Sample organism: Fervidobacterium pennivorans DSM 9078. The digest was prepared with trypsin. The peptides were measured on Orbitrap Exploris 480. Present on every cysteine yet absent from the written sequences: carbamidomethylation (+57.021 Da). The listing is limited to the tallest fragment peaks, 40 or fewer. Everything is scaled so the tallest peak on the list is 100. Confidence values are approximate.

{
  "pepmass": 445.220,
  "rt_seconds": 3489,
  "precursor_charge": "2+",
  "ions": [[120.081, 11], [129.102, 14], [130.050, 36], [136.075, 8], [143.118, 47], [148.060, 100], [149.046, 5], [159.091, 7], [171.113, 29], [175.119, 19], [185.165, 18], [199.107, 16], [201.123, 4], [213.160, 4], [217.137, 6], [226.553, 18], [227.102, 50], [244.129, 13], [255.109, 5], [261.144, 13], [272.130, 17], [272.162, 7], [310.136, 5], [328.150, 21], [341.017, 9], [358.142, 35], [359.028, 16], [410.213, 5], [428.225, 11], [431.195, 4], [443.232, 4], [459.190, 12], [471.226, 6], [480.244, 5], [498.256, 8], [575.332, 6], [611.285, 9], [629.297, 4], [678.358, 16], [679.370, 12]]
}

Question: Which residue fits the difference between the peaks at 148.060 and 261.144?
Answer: Gap of 113.084 observed, consistent with residue mass 113.084 for leucine or isoleucine (L/I).

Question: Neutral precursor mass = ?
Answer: Applying (m/z − 1.00728) × 2 yields 888.425 Da.

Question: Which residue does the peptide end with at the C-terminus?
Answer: Glutamate [E].

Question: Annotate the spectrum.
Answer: 130.050 (y1-18), 143.118 (a2), 148.060 (y1), 171.113 (b2), 199.107 (int(TP)), 201.123 (int(VT)), 227.102 (int(PE)), 261.144 (y2), 272.162 (b3), 328.150 (int(TPE)), 358.142 (int(PEM)), 459.190 (int(TPEM)), 471.226 (int(PEMI)), 480.244 (b5-18), 498.256 (b5), 611.285 (b6-18), 629.297 (b6)

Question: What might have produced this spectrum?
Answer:
- AVTPEMIE [0.98]

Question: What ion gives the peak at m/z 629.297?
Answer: It is b6 at m/z 629.297: the first 6 residues (AVTPEM), charge 1+.

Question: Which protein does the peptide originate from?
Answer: Serine-pyruvate aminotransferase/archaeal aspartate aminotransferase (Ferpe_0342, H9UAE0), residues 114 to 121.

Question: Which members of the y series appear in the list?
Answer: y1 and y2.